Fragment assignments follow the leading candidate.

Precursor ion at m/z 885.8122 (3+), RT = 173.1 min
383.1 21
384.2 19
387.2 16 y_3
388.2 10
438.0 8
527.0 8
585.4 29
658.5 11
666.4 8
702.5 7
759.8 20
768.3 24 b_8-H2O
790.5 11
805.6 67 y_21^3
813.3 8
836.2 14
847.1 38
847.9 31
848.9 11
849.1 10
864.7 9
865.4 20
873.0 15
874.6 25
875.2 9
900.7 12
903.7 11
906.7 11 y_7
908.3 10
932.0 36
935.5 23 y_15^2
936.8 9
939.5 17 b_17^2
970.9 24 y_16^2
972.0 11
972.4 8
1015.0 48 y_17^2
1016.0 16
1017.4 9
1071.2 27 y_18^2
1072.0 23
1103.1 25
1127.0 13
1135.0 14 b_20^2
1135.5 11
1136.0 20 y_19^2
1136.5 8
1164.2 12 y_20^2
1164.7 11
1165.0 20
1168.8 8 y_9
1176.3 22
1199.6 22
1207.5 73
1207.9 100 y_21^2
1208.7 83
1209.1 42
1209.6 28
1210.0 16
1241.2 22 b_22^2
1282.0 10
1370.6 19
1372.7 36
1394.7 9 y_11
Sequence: IQSGELSAIPHQLIM[+15.9949]DKIYDVLR
ID confidence: confident
Elemental formula: C118H195N31O36S | Calculated mass: 2654.4102 Da | Mass error: +1.7 ppm | Backbone bonds with an ion: 13 of 22 | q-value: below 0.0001 | Protein: D-tagatose-1,6-bisphosphate aldolase subunit GatZ (gatZ, Q8X7H4) | Observed mass: 2654.415 Da | Order taken from the database: I1-Q2, I9-Q12, M15-D16, I18-D20, V21-L22

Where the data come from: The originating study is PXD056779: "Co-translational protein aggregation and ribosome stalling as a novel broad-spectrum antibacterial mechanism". Source organism: Escherichia coli. The sample: material: cells. Proteolysis was carried out with trypsin. Acquired on LTQ Orbitrap Elite. Fragment m/z values are accurate only to about 0.5.